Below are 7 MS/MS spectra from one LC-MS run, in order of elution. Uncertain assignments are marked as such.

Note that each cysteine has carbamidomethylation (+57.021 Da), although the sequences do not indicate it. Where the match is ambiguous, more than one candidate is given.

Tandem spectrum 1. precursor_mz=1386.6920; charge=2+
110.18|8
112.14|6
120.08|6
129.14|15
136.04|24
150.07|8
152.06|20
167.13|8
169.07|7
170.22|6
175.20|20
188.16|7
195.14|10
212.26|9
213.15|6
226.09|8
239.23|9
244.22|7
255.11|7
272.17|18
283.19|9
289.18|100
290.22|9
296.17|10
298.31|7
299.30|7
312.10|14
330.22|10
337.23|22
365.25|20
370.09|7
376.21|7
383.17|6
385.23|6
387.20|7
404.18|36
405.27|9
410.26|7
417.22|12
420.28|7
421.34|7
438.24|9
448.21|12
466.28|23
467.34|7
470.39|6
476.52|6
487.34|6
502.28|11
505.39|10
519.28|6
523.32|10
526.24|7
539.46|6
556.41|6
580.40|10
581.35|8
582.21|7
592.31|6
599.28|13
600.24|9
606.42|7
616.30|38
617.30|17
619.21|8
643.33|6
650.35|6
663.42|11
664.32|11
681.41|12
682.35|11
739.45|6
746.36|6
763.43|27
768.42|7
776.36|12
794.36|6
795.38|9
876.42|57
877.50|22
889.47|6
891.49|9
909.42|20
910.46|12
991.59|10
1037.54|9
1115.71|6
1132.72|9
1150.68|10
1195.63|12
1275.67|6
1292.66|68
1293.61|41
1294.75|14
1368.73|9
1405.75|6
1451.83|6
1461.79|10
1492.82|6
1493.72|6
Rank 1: GLGHTGGTLDKLESIPGFDIFPDDNR via the M+1 peak (firm)
Bonds covered: 21 of 25
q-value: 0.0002
Fragment assignments:
175.20 → y1
289.18 → y2
404.18 → y3
519.28 → y4
616.30 → y5
763.43 → y6
876.42 → y7
991.59 → y8
1195.63 → y10
1292.66 → y11
1405.75 → y12
1492.82 → y13
365.25 → b4
466.28 → b5
523.32 → b6
580.40 → b7
681.41 → b8
794.36 → b9
909.42 → b10
1037.54 → b11
1150.68 → b12
272.17 → y2-NH3
387.20 → y3-NH3
502.28 → y4-NH3
599.28 → y5-NH3
746.36 → y6-NH3
1275.67 → y11-NH3
448.21 → b5-H2O
505.39 → b6-H2O
663.42 → b8-H2O
776.36 → b9-H2O
891.49 → b10-H2O
1132.72 → b12-H2O
1461.79 → b15-H2O
337.23 → a4
438.24 → a5
1451.83 → a15
110.18 → imm. H
120.08 → imm. F
405.27 → y3 M+1
467.34 → b5 M+1
617.30 → y5 M+1
877.50 → y7 M+1
910.46 → b10 M+1
1293.61 → y11 M+1
1493.72 → y13 M+1

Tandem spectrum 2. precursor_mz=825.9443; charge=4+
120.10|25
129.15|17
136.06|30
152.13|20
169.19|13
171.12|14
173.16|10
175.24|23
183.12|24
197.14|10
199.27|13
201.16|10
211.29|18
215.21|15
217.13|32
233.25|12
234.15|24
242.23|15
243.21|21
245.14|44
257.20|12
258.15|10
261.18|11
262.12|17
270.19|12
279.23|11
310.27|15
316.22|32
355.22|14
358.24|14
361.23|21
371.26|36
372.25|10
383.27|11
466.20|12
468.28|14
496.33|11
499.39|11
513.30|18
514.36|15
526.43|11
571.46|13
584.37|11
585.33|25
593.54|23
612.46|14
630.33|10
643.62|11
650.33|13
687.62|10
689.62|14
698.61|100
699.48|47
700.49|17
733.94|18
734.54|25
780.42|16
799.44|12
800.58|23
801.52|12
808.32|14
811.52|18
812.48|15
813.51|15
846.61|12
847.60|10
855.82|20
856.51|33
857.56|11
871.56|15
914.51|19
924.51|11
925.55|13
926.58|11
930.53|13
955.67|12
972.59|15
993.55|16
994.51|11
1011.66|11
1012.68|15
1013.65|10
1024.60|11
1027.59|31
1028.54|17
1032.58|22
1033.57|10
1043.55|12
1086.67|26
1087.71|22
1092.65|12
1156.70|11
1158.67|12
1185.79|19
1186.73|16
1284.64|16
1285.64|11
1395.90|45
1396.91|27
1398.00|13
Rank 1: NFVLSHTDLMGSVSTPFAPIVNTATSLKPVR via the M+1 peak (fair); else NFVLSHTDLMGSVSTPFAPIVN(deam)TATSLKPVR (speculative)
The 1 Da shift has two readings: isotope or deamidation.
Fragment assignments under the best match:
175.24 → y1
371.26 → y3
499.39 → y4
612.46 → y5
699.48 → y6
800.58 → y7
871.56 → y8
972.59 → y9
1086.67 → y10
1185.79 → y11
593.54 → y11 2+
1395.90 → y13
262.12 → b2
361.23 → b3
799.44 → b7
914.51 → b8
1027.59 → b9
1158.67 → b10
257.20 → y2-NH3
955.67 → y9-NH3
245.14 → b2-NH3
1284.64 → b12-H2O
234.15 → a2
698.61 → y13 2+ or b6
120.10 → imm. F
372.25 → y3 M+1
700.49 → y6 M+1
801.52 → y7 M+1
1028.54 → b9 M+1
1087.71 → y10 M+1
1186.73 → y11 M+1
1396.91 → y13 M+1

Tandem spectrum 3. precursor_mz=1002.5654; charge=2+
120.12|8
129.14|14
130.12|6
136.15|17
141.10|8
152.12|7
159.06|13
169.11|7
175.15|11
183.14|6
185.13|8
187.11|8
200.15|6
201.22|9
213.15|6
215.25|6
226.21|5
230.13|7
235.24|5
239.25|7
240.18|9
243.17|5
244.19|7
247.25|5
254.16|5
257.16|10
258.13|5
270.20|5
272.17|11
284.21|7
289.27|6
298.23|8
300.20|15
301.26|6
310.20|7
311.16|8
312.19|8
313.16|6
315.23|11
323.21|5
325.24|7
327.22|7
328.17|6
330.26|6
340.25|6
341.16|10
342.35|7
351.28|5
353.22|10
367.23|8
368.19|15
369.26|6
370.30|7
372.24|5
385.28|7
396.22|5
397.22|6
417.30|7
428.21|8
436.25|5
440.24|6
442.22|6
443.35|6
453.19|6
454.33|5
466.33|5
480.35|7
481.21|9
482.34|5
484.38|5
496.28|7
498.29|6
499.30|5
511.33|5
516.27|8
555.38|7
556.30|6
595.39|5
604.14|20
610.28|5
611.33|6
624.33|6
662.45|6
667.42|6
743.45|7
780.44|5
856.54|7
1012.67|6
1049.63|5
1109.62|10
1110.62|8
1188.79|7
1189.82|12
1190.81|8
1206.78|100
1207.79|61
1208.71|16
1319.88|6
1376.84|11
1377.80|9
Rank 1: LWQQAGLPPGVLNLVQGGR via the M+1 peak (firm)
Bonds covered: 13 of 18
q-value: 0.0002
Fragment assignments:
175.15 → y1
289.27 → y3
417.30 → y4
516.27 → y5
743.45 → y7
856.54 → y8
1012.67 → y10
1109.62 → y11
555.38 → y11 2+
1206.78 → y12
604.14 → y12 2+
1319.88 → y13
1376.84 → y14
300.20 → b2
428.21 → b3
498.29 → y5-H2O
610.28 → b5-NH3
667.42 → b6-NH3
780.44 → b7-NH3
272.17 → a2 or y3-NH3
159.06 → imm. W
1110.62 → y11 M+1
1207.79 → y12 M+1
1377.80 → y14 M+1

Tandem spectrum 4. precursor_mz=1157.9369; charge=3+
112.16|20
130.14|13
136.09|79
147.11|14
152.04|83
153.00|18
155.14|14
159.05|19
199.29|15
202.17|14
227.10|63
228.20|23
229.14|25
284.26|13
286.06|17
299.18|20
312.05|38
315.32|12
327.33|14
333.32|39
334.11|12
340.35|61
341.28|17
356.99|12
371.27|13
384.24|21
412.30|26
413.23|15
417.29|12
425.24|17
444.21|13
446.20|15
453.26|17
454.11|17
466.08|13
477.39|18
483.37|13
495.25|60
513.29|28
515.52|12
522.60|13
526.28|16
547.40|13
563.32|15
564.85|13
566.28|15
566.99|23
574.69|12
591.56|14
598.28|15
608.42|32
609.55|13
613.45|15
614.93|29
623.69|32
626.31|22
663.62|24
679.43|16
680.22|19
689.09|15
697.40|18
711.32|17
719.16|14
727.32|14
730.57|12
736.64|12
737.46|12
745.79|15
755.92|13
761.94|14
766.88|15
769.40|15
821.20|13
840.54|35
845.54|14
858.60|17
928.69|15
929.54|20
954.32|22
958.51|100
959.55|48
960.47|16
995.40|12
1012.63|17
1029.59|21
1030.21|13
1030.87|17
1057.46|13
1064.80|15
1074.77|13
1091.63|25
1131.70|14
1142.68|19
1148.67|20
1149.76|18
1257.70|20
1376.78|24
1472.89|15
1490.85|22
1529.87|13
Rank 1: KASQNTLNAYGPMLPELLGGSADLAPSNLTIWK via the M+1 peak (tentative); else KASQN(deam)TLNAYGPMLPELLGGSADLAPSNLTIWK (speculative)
Fragment assignments under the best match:
147.11 → y1
333.32 → y2
446.20 → y3
547.40 → y4
958.51 → y8
1029.59 → y9
515.52 → y9 2+
1142.68 → y10
1257.70 → y11
1472.89 → y14
1529.87 → y15
928.69 → b9
1091.63 → b10
1148.67 → b11
623.69 → b12 2+
1376.78 → b13
689.09 → b13 2+
858.60 → b16 2+
130.14 → y1-NH3
1012.63 → y9-NH3
613.45 → b6-NH3
840.54 → b8-NH3
1131.70 → b11-NH3
136.09 → imm. Y
159.05 → imm. W
959.55 → y8 M+1
1149.76 → b11 M+1

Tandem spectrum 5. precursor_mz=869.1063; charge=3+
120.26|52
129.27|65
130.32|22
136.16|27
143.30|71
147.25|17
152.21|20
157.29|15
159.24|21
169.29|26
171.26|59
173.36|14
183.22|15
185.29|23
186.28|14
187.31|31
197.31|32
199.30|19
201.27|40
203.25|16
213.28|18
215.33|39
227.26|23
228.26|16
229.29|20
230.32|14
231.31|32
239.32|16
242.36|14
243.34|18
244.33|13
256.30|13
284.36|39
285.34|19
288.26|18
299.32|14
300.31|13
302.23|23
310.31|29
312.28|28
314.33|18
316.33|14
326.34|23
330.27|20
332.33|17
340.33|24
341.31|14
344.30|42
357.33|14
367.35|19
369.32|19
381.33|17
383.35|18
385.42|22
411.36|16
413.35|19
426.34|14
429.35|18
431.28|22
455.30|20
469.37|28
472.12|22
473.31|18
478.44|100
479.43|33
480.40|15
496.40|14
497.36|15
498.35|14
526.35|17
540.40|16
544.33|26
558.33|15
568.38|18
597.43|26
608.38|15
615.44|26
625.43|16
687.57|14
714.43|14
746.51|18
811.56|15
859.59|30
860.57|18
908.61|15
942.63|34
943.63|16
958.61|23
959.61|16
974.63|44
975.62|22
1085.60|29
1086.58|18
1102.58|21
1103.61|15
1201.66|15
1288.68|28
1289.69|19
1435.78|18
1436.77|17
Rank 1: GLLTEAELDDIFSVQN(deam)LMHPAYK (good)
Error: +7.3 ppm
Bonds covered: 17 of 22
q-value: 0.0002
Fragment assignments:
147.25 → y1
310.31 → y2
381.33 → y3
478.44 → y4
615.44 → y5
746.51 → y6
859.59 → y7
974.63 → y8
1102.58 → y9
1201.66 → y10
1288.68 → y11
1435.78 → y12
171.26 → b2
284.36 → b3
385.42 → b4
714.43 → b7
942.63 → b9
129.27 → y1-H2O
597.43 → y5-H2O
1085.60 → y9-NH3
367.35 → b4-H2O
496.40 → b5-H2O
143.30 → a2
256.30 → a3
120.26 → imm. F
136.16 → imm. Y
479.43 → y4 M+1
860.57 → y7 M+1
943.63 → b9 M+1
975.62 → y8 M+1
1086.58 → y9-NH3 M+1
1103.61 → y9 M+1
1289.69 → y11 M+1
1436.77 → y12 M+1

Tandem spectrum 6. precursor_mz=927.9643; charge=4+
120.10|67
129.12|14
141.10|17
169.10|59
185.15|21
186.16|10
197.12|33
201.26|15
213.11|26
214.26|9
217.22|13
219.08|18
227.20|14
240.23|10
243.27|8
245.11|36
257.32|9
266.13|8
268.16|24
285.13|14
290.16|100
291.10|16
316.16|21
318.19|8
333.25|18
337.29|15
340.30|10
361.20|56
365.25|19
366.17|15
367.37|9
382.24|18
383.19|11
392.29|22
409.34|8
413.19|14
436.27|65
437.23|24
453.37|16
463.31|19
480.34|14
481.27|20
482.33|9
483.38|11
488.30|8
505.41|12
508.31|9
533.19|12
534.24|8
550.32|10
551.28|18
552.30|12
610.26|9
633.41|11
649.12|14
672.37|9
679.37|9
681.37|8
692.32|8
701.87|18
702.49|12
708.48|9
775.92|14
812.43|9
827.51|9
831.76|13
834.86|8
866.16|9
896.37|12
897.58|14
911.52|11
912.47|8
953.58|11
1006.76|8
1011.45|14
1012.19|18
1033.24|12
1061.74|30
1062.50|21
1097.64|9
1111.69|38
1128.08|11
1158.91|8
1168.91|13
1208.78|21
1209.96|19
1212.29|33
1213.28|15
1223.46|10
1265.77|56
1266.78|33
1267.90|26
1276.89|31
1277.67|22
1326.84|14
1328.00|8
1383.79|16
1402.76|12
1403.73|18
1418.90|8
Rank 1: AAFAFPAPVANVESDVGCLELFHGPTLAFKDFGGR via the M+1 peak (good); else AAFAFPAPVAN(deam)VESDVGCLELFHGPTLAFKDFGGR (speculative)
The 1 Da shift has two readings: isotope or deamidation.
Bonds covered: 17 of 34
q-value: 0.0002
Fragment assignments under the best match:
436.27 → y4
551.28 → y5
679.37 → y6
340.30 → y6 2+
897.58 → y8
1111.69 → y10
1208.78 → y11
1265.77 → y12
633.41 → y12 2+
1402.76 → y13
1033.24 → y18 2+
1061.74 → y19 2+
1168.91 → y21 2+
1212.29 → y22 2+
1276.89 → y23 2+
1418.90 → y26 2+
290.16 → b3
361.20 → b4
508.31 → b5
333.25 → a4
480.34 → a5
120.10 → imm. F
437.23 → y4 M+1
1209.96 → y11 M+1
1266.78 → y12 M+1

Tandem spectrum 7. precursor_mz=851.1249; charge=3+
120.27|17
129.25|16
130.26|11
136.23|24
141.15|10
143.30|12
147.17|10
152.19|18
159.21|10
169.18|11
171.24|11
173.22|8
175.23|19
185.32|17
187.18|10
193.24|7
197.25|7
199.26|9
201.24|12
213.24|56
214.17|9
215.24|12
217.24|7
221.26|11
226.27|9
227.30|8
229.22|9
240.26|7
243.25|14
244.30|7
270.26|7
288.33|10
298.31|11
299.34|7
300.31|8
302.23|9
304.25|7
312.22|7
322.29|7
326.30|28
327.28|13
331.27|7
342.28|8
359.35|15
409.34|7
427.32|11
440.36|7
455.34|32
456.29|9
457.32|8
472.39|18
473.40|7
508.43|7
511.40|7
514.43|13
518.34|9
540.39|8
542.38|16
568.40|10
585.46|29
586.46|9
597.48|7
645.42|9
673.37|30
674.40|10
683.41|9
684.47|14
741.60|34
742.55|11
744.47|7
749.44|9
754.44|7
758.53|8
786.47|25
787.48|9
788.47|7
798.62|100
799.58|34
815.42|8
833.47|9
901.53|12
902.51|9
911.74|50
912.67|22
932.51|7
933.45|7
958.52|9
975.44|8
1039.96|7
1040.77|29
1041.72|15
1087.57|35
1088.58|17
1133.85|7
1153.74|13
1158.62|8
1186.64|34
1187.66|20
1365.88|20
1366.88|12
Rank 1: GLYAHMLN(deam)GEVPDLELGGVLIALR (good)
Error: +0.5 ppm
Bonds covered: 19 of 23
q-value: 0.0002
Fragment assignments:
175.23 → y1
288.33 → y2
359.35 → y3
472.39 → y4
585.46 → y5
684.47 → y6
741.60 → y7
798.62 → y8
911.74 → y9
1040.77 → y10
1153.74 → y11
1365.88 → y13
683.41 → y13 2+
171.24 → b2
542.38 → b5
673.37 → b6
786.47 → b7
901.53 → b8
958.52 → b9
1087.57 → b10
1186.64 → b11
270.26 → y2-H2O
342.28 → y3-NH3
455.34 → y4-NH3
143.30 → a2
645.42 → a6
758.53 → a7
1158.62 → a11
136.23 → imm. Y
456.29 → y4-NH3 M+1
473.40 → y4 M+1
586.46 → y5 M+1
674.40 → b6 M+1
742.55 → y7 M+1
787.48 → b7 M+1
799.58 → y8 M+1
912.67 → y9 M+1
1041.72 → y10 M+1
1088.58 → b10 M+1
1187.66 → b11 M+1
1366.88 → y13 M+1

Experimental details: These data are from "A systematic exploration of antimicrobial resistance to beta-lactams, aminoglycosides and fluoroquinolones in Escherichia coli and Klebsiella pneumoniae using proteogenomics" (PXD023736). This sample is of Escherichia coli origin. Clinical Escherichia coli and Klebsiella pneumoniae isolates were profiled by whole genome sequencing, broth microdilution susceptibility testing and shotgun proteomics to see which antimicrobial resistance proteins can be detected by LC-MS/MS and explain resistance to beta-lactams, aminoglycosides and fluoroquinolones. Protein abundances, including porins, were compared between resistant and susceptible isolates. Experimental condition: material: cell pellet; medium: Mueller-Hinton II broth; time: overnight culture. Proteins were cut into peptides with trypsin. Acquisition details: instrument Orbitrap Fusion Lumos, fragmentation HCD. Expect fragment mass errors of up to 0.5 m/z.